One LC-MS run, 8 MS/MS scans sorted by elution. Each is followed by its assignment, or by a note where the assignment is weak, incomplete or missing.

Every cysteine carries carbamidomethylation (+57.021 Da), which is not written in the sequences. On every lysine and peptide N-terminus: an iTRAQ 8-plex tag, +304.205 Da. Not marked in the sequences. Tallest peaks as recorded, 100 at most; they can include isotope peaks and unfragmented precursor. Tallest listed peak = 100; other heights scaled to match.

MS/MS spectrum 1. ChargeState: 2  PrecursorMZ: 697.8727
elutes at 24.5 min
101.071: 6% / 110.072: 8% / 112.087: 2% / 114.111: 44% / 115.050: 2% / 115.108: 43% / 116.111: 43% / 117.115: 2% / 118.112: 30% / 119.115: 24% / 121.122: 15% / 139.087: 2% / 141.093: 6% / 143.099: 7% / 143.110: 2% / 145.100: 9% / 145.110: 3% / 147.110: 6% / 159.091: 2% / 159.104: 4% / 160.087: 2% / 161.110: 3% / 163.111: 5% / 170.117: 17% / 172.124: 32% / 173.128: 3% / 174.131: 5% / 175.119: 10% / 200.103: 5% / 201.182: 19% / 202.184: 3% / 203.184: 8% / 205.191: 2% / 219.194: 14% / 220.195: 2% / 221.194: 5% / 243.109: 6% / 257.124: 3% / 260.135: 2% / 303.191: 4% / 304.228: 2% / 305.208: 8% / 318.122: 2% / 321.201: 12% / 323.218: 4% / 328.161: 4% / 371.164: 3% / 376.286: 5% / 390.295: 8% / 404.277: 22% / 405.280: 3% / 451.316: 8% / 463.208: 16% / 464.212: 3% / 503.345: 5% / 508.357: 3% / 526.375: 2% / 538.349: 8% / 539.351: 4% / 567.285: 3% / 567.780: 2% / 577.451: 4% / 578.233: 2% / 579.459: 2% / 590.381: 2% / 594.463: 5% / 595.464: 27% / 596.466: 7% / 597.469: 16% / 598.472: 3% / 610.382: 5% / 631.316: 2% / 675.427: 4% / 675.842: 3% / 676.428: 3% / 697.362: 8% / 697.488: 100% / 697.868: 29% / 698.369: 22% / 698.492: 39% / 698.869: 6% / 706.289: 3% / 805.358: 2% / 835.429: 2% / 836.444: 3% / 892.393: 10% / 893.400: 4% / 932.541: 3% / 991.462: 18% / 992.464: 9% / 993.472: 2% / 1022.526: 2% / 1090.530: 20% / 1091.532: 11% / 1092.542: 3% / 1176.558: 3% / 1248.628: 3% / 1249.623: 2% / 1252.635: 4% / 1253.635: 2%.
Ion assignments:
y1+ 175.119
y3+ 463.208
y4+ 578.233
y5+ 706.289
y6+ 805.358
y7+ 892.393
y8+ 991.462
b1+ 404.277
b2+ 503.345
b3+ 590.381
b6+ 932.541
y2-NH3+ 318.122
a1+ 376.286
prec++ 697.868
Q immonium 101.071
R-NH3 immonium 112.087
tag reporter 114.111
tag reporter 115.108
tag reporter 116.111
tag reporter 117.115
tag reporter 118.112
tag reporter 119.115
tag reporter 121.122
b1+ iso1 405.280
y3+ iso1 464.212
prec++ iso1 698.369
prec++ iso2 698.869
y7+ iso1 893.400
y8+ iso1 992.464
y8+ iso2 993.472
Rank 1: VVSVQN(+0.98)QCR
Confidence: very strong, 99%
Bond coverage: 7 of 8 | Source protein: Uncharacterized protein (C7M84_011341, A0A423T1F8) | Precursor neutral mass: 1393.731 Da | Residues the ladder does not order: Q7-C8

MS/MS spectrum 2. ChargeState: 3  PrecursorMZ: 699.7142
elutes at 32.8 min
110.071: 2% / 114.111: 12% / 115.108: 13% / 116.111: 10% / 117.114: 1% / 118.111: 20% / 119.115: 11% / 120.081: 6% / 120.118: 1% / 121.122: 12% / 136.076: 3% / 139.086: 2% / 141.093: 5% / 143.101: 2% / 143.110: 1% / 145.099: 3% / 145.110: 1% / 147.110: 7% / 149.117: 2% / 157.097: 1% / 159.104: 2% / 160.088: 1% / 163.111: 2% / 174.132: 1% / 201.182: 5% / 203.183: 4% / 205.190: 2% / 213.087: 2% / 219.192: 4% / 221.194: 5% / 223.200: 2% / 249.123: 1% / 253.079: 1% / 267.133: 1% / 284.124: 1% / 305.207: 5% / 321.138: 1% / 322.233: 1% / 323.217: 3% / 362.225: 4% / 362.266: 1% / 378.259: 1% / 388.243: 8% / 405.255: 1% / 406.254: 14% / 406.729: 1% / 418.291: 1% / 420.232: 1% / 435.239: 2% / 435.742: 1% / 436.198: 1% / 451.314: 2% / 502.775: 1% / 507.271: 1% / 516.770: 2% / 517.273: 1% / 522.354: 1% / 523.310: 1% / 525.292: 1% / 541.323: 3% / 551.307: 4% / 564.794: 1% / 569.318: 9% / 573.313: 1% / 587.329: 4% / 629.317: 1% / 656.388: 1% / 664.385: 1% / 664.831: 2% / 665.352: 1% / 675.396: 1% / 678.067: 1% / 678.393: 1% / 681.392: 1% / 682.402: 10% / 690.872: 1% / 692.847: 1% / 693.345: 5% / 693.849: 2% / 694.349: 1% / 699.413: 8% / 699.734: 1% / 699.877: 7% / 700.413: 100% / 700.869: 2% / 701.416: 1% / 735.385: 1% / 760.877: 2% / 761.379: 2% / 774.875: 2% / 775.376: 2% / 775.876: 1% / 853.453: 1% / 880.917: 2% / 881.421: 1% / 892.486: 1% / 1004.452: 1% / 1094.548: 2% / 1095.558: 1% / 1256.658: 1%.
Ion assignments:
y1+ 451.314
y5+ 853.453
b1+ 420.232
b4+ 675.396
b5++ 406.729
b6++ 435.239
b7++ 516.770
b8++ 573.313
H immonium 110.071
Y immonium 136.076
whole tag 305.207
tag reporter 114.111
tag reporter 115.108
tag reporter 116.111
tag reporter 117.114
tag reporter 118.111
tag reporter 119.115
tag reporter 120.118
tag reporter 121.122
b6++ iso1 435.742
b7++ iso1 517.273
Rank 1: DAIAHGYIVDSE(+14.02)GK
Confidence: very weak, 25%
Alternatives: another sequence or form (moderate, 75%)
Precursor neutral mass: 2096.121 Da

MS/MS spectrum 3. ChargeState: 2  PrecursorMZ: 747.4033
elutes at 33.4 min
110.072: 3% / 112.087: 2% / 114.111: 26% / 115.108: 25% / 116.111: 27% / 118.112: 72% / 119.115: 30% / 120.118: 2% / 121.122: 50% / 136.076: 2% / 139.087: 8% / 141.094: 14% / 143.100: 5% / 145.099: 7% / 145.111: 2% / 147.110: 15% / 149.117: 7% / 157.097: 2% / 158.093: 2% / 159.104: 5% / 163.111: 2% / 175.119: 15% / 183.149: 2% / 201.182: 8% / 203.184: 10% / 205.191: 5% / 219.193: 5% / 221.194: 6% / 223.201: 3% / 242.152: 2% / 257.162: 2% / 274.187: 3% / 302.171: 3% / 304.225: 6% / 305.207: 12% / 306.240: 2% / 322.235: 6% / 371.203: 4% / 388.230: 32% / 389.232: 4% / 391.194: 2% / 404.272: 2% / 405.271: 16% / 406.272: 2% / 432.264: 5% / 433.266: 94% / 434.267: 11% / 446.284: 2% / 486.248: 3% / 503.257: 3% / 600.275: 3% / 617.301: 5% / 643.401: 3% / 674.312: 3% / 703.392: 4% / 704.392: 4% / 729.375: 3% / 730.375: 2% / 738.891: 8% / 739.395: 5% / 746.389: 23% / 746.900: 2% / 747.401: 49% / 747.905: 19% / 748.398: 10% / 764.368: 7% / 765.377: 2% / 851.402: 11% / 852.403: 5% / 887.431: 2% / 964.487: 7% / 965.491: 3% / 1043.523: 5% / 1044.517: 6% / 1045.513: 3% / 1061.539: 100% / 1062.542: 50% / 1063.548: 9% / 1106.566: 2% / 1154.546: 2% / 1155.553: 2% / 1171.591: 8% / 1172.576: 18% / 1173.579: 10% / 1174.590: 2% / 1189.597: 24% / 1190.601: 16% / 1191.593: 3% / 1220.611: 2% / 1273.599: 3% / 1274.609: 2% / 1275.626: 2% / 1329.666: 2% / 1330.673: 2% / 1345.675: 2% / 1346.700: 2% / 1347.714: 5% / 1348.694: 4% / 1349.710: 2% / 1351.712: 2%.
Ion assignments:
y1+ 175.119
y2+ 274.187
y3+ 388.230
y4+ 503.257
y5+ 617.301
y6+ 764.368
y7+ 851.402
y8+ 964.487
y9+ 1061.539
b1+ 433.266
b3+ 643.401
b7+ 1106.566
b8+ 1220.611
y1-NH3+ 158.093
y2-NH3+ 257.162
y3-NH3+ 371.203
y5-NH3+ 600.275
y9-H2O+ 1043.523
y9-NH3+ 1044.517
a1+ 405.271
prec-NH3++ 738.891
prec++ 747.401
internal PLSFND 674.312
R-NH3 immonium 112.087
tag reporter 114.111
tag reporter 115.108
tag reporter 116.111
tag reporter 118.112
tag reporter 119.115
tag reporter 120.118
tag reporter 121.122
y3+ iso1 389.232
a1+ iso1 406.272
b1+ iso1 434.267
prec-NH3++ iso1 739.395
prec++ iso1 747.905
y6+ iso1 765.377
y7+ iso1 852.403
y8+ iso1 965.491
y9-NH3+ iso1 1045.513
y9+ iso1 1062.542
y9+ iso2 1063.548
Rank 1: QPLSFNDNVR
Confidence: very strong, 99%
Bond coverage: 9 of 9 | Precursor neutral mass: 1492.792 Da | Residues the ladder does not order: none

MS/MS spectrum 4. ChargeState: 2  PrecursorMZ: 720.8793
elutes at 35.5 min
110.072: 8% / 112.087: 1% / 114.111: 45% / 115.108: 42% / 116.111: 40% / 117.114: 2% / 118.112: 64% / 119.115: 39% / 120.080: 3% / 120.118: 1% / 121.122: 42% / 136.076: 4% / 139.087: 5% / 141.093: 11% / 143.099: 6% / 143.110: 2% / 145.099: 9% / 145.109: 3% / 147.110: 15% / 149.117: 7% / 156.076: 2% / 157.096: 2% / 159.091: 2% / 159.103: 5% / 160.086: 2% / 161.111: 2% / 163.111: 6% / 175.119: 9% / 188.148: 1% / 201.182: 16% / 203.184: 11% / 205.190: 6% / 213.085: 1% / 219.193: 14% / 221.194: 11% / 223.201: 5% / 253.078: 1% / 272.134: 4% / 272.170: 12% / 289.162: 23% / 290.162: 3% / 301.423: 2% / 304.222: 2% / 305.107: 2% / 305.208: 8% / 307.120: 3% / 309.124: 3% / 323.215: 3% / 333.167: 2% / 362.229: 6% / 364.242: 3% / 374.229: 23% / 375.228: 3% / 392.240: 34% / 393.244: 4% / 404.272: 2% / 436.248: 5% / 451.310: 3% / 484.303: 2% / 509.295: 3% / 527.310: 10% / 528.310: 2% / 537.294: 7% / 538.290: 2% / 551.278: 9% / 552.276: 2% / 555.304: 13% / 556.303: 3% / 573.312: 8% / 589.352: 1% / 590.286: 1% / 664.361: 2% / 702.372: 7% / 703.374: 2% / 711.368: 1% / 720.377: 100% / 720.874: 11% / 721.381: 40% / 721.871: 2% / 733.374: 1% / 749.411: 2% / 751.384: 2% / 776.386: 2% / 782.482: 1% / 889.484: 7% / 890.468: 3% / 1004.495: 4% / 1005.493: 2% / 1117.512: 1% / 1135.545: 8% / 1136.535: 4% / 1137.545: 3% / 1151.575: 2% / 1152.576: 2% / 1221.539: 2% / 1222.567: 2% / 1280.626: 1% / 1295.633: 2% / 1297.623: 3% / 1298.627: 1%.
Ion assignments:
y1+ 175.119
y2+ 289.162
y5+ 590.286
y7+ 776.386
y8+ 889.484
y9+ 1004.495
b1+ 436.248
b2+ 551.278
b3+ 664.361
b4+ 751.384
b8+ 1151.575
y2-NH3+ 272.134
b4-H2O+ 733.374
prec-H2O++ 711.368
prec++ 720.377
R-NH3 immonium 112.087
tag reporter 114.111
tag reporter 115.108
tag reporter 116.111
tag reporter 117.114
tag reporter 118.112
tag reporter 119.115
tag reporter 120.118
tag reporter 121.122
y2+ iso1 290.162
prec++ iso1 720.874
y9+ iso1 1005.493
b8+ iso1 1152.576
Rank 1: MDLSVSVDNR via the M+1 peak
Confidence: very strong, 99%
Bond coverage: 7 of 9 | Source protein: Vitellogenin domain-containing protein (C7M84_007465, A0A423TC99) | Precursor neutral mass: 1439.744 Da (M+1 peak) | Residues the ladder does not order: S6-D8

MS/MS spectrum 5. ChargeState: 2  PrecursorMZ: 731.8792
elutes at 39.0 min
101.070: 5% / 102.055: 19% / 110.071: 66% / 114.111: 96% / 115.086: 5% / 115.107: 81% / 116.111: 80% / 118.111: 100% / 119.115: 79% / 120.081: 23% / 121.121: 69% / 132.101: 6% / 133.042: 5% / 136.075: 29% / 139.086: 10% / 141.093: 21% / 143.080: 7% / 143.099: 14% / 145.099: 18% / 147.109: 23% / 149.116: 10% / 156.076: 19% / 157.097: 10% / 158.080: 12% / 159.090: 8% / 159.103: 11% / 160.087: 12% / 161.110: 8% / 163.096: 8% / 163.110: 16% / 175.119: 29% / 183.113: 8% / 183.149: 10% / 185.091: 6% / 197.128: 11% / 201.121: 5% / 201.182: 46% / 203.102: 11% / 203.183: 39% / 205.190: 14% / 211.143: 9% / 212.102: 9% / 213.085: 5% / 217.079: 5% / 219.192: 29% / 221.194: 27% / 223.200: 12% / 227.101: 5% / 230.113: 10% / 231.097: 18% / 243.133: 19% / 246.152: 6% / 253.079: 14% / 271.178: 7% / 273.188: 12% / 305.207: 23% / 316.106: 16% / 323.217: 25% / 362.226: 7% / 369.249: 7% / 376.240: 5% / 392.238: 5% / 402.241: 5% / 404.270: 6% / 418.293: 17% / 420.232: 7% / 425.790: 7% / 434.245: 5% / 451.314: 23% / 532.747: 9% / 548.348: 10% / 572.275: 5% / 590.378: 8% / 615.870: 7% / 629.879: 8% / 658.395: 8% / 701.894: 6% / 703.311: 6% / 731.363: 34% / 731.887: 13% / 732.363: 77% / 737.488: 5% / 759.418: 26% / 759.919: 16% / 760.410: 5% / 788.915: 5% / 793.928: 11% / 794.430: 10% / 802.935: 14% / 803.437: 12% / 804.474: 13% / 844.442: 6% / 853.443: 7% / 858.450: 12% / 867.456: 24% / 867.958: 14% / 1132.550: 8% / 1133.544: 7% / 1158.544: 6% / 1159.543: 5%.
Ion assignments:
y2+ 316.106
b1+ 392.238
b3+ 590.378
b5+ 804.474
E immonium 102.055
H immonium 110.071
C(cam) immonium 133.042
tag reporter 114.111
tag reporter 115.107
tag reporter 116.111
tag reporter 118.111
tag reporter 119.115
tag reporter 121.121
Rank 1: SVVVDITEHC
Confidence: weak, 60%
Alternatives: another sequence or form (weak, 40%)
Precursor neutral mass: 1461.744 Da

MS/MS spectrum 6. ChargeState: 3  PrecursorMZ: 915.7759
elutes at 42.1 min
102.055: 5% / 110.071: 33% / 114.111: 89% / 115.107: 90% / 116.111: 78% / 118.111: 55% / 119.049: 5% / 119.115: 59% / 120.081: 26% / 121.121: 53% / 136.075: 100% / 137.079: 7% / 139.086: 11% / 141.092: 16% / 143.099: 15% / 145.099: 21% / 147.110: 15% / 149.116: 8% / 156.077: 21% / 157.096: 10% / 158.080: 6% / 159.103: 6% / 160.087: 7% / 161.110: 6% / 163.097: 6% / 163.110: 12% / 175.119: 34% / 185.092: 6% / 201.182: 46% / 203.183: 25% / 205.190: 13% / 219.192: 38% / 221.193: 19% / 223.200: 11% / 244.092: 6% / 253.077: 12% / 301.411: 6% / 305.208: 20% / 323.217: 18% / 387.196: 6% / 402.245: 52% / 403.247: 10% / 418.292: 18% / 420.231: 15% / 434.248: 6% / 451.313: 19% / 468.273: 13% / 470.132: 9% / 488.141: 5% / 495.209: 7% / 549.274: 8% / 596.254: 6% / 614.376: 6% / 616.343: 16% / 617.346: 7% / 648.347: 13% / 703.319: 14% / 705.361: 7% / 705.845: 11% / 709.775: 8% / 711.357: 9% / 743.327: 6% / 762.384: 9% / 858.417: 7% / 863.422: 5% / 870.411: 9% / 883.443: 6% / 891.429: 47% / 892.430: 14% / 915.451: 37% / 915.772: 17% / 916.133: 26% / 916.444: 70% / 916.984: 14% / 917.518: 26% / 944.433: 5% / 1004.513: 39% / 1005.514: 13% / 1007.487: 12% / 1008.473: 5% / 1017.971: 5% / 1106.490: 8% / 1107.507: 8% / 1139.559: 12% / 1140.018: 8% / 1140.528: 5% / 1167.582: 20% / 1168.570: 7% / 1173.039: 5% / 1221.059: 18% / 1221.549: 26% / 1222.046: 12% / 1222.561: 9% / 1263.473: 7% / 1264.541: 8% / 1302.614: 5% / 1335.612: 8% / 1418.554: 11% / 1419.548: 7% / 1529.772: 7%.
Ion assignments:
y1+ 175.119
y4+ 402.245
y6+ 616.343
y9+ 1007.487
y12+ 1335.612
y17++ 944.433
y18++ 1017.971
b1+ 468.273
b4+ 711.357
b5+ 858.417
b9++ 648.347
b10++ 705.845
b17-NH3++ 1106.490
prec+++ 915.772
internal GGQ(+0.98) 244.092
E immonium 102.055
Y immonium 136.075
tag reporter 114.111
tag reporter 115.107
tag reporter 116.111
tag reporter 118.111
tag reporter 119.115
tag reporter 121.121
Y immonium iso1 137.079
y4+ iso1 403.247
y6+ iso1 617.346
Rank 1: YGGQ(+0.98)FPSRPDN(+0.98)VNFEDVDGVAR
Confidence: moderate, 75%
Alternatives: YGGQ(+0.98)FPSRPDNVN(+0.98)FEDVDGVAR (very weak, 20%)
Same sequence; the site is what is uncertain.
Precursor neutral mass: 2744.306 Da

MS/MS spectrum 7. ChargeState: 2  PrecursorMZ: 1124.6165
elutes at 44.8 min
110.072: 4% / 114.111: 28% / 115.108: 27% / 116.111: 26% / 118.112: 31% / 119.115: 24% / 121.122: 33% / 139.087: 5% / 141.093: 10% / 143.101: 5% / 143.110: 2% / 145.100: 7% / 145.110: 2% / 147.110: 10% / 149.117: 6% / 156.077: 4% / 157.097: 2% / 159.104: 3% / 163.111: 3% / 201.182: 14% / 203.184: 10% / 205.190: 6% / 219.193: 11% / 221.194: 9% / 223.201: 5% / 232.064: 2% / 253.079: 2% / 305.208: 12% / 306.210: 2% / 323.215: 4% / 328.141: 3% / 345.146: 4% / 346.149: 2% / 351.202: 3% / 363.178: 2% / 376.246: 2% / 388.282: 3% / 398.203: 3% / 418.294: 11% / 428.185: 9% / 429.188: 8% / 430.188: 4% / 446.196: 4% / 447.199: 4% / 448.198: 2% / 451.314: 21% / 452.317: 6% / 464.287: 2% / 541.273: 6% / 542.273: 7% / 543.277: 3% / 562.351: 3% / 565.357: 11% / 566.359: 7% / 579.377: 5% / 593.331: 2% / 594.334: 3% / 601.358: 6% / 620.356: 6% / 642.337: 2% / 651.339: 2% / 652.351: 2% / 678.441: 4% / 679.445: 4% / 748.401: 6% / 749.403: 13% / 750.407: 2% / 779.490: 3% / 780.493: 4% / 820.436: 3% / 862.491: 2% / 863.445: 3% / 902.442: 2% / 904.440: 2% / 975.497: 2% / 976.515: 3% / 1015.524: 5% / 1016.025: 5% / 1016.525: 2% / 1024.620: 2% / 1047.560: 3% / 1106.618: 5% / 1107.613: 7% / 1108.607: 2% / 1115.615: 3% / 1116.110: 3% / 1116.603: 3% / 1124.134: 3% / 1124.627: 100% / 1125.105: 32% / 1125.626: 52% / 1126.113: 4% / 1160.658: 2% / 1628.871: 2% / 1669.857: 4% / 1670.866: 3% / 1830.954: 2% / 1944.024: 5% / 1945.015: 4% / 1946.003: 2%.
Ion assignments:
y1+ 451.314
y2+ 579.377
y6+ 975.497
y12+ 1628.871
y14+ 1830.954
b1+ 418.294
b3+ 620.356
b4+ 749.403
b5+ 863.445
b6+ 976.515
b7+ 1047.560
b8+ 1160.658
b13+ 1669.857
y2-NH3+ 562.351
prec-H2O++ 1115.615
tag reporter 114.111
tag reporter 115.108
tag reporter 116.111
tag reporter 118.112
tag reporter 119.115
tag reporter 121.122
y1+ iso1 452.317
b4+ iso1 750.407
prec-H2O++ iso1 1116.110
prec-H2O++ iso2 1116.603
b13+ iso1 1670.866
Rank 1: LSDENLALITSADQK + a sodium ion in place of a proton (+21.982 Da) (site open)
Confidence: strong, 90%
Precursor neutral mass: 2247.218 Da

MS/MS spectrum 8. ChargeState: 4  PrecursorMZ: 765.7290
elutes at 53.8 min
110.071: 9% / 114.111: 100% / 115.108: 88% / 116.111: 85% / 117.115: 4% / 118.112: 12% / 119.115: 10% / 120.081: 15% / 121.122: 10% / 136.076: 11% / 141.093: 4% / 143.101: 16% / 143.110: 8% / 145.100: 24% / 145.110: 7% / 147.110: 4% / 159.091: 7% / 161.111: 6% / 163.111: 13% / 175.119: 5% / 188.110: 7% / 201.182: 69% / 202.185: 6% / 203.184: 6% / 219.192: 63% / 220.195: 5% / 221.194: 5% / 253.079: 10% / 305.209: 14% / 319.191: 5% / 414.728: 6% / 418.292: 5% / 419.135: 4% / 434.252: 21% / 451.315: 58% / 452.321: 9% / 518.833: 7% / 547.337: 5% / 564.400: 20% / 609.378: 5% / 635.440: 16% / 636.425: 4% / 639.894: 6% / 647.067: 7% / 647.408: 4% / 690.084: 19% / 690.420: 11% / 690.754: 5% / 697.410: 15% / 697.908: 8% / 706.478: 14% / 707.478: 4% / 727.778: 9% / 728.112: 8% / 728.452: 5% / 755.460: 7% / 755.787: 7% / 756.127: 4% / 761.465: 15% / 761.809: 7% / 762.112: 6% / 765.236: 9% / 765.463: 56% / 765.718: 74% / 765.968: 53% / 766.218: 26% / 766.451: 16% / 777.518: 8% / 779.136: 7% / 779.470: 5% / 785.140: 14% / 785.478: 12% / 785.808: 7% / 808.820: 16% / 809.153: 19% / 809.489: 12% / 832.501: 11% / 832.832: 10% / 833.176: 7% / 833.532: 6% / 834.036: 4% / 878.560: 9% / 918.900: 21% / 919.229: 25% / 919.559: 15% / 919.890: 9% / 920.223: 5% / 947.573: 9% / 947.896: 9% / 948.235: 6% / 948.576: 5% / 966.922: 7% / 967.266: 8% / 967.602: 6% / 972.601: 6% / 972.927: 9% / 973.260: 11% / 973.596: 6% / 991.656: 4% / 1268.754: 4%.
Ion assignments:
y1+ 451.315
y2+ 564.400
y3+ 635.440
y4+ 706.478
y5+ 777.518
y6+ 878.560
y7+ 991.656
y10++ 833.532
b1+ 434.252
b2+ 547.337
b4++ 518.833
b6++ 639.894
b7++ 697.410
b8+++ 609.378
b9+++ 647.067
b10+++ 690.084
b11+++ 727.778
b12+++ 761.465
b13+++ 785.140
b14+++ 808.820
b15+++ 832.501
tag reporter 114.111
tag reporter 115.108
tag reporter 116.111
tag reporter 117.115
tag reporter 118.112
tag reporter 119.115
tag reporter 121.122
y1+ iso1 452.321
b9+++ iso1 647.408
b10+++ iso1 690.420
b10+++ iso2 690.754
b7++ iso1 697.908
y4+ iso1 707.478
b11+++ iso1 728.112
b11+++ iso2 728.452
b13+++ iso1 785.478
b13+++ iso2 785.808
b14+++ iso1 809.153
b14+++ iso2 809.489
b15+++ iso1 832.832
y10++ iso1 834.036
Rank 1: EIGKLEDKLELTAAAIK via the M+1 peak
Confidence: very strong, 99%
Bond coverage: 14 of 16 | Source protein: Putative collagen alpha-1(V) chain isoform X2 (C7M84_023331, A0A3R7MIH1) | Precursor neutral mass: 3058.887 Da (M+1 peak) | Residues the ladder does not order: G3-K4, L5-E6

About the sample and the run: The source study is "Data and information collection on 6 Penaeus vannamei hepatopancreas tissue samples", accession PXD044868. The sample was sourced from Penaeus vannamei. Conditions of this sample: material: hepatopancreas; treatment: white spot syndrome virus infection; time: 12 h post infection. Cleavage enzyme: trypsin. Instrument: Q Exactive HF.